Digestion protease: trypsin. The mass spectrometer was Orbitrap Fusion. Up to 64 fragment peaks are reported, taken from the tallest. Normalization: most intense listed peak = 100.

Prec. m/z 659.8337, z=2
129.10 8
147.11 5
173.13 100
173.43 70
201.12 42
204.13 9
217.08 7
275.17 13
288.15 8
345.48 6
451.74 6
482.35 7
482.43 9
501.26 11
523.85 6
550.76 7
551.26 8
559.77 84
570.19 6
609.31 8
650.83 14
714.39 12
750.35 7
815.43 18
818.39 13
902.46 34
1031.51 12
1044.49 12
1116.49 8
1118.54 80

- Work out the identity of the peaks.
  y1 +K	147.11
y2 +G	204.13
y3 +A	275.17
y5 +PE	501.26
y7 +GR	714.39
y8 +T	815.43
y9 +S	902.46
y9^2	451.74
y10 +E	1031.51
y11 +S	1118.54
y11^2	559.77
y12^2 +V	609.31
b2 +TV	201.12
b3 +S	288.15
b8	818.39
b10 +PE	1044.49
y1-H2O	129.10
y11-H2O^2	550.76
y11-NH3^2	551.26
a2	173.13
p-H2O^2	650.83
internal SE	217.08

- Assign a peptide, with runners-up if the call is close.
  TVSESTGRPEAGK [99%]

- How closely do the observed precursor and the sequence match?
  The computed m/z is 659.8335; the error is therefore +0.3 ppm.

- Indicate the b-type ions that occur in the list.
  b2, b3, b8 and b10.